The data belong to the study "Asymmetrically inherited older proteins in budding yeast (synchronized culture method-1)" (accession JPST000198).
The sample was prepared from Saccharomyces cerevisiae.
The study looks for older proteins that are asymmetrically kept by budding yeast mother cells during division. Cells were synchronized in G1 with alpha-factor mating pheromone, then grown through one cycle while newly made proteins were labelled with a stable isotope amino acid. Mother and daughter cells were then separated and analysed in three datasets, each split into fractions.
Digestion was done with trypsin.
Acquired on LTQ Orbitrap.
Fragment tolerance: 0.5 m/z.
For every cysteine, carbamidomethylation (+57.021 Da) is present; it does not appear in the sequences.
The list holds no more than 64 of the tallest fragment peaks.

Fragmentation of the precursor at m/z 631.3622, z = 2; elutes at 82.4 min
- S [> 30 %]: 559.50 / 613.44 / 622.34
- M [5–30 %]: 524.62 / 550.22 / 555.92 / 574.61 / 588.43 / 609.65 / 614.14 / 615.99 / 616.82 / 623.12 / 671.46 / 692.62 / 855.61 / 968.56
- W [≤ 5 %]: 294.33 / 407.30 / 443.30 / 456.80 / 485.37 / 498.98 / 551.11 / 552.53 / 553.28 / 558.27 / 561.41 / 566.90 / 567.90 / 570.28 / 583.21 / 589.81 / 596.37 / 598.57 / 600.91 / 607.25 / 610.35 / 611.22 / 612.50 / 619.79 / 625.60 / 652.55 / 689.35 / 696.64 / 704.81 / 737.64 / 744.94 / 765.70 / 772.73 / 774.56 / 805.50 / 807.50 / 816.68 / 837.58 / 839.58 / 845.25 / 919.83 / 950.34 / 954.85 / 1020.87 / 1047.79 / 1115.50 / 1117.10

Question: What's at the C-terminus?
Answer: Lysine (K).

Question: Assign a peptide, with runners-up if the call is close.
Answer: GSPTNLTALIFK - 99%

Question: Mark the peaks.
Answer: {"294.33": "y2", "407.30": "y3", "553.28": "b6-NH3", "559.50": "y10²⁺", "570.28": "b6", "574.61": "y5-NH3", "622.34": "prec-H2O²⁺", "671.46": "b7", "692.62": "y6", "805.50": "y7", "837.58": "b9-H2O", "855.61": "b9", "968.56": "b10"}

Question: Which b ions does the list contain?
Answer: b6, b7, b9 and b10.

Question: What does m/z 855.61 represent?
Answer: The peak at m/z 855.61 belongs to b9, i.e. the first 9 residues (GSPTNLTAL), charge 1+.

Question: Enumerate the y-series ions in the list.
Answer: y2, y3, y6, y7 and y10.